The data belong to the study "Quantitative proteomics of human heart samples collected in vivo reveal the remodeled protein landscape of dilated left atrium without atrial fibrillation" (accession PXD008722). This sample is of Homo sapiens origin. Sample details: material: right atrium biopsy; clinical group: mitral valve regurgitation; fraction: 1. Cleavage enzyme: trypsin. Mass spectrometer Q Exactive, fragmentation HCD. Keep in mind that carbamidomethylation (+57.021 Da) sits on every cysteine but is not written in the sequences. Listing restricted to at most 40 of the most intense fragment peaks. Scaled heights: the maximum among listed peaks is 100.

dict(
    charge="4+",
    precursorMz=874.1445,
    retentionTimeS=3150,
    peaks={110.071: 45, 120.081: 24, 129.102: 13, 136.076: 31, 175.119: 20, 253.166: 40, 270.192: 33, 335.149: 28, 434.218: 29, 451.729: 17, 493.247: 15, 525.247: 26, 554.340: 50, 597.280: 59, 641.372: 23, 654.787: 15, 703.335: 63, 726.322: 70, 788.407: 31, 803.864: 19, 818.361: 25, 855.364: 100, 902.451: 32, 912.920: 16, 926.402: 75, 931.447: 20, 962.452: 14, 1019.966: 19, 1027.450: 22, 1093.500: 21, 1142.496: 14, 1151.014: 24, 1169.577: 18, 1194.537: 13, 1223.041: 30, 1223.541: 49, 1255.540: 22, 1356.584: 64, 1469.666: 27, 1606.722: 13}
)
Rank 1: IRVGQSM(ox)NM(ox)GSDFDVFAHITNNTAEEYVCR
P(correct): 99%
Lower-ranked matches: none
Mods: oxidation on M7 and oxidation on M9; Elemental formula: C146H225N43O51S3; Theoretical neutral mass: 3492.5497 Da; Error: -0.2 ppm; Protein: Protein-glutamine gamma-glutamyltransferase 2 (TGM2, P21980); Measured neutral mass: 3492.549 Da
Labelled peaks: 110.071 = imm. H | 120.081 = imm. F | 136.076 = imm. Y | 175.119 = y1 | 253.166 = b2-NH3 | 270.192 = b2 | 335.149 = y2 | 434.218 = y3 | 451.729 = b8++ | 525.247 = b9++ | 554.340 = b5 | 597.280 = y4 | 641.372 = b6 | 654.787 = b12++ | 726.322 = y5 | 788.407 = b7 | 803.864 = y13++ | 855.364 = y6 | 902.451 = b8 | 912.920 = y15++ | 926.402 = y7 | 962.452 = y16++ | 1019.966 = y17++ | 1027.450 = y8 | 1093.500 = y18++ | 1142.496 = y19-NH3++ | 1151.014 = y19++ | 1194.537 = y20++ | 1223.041 = y21++ | 1223.541 = y21++ isotope | 1255.540 = y10 | 1356.584 = y11 | 1469.666 = y12 | 1606.722 = y13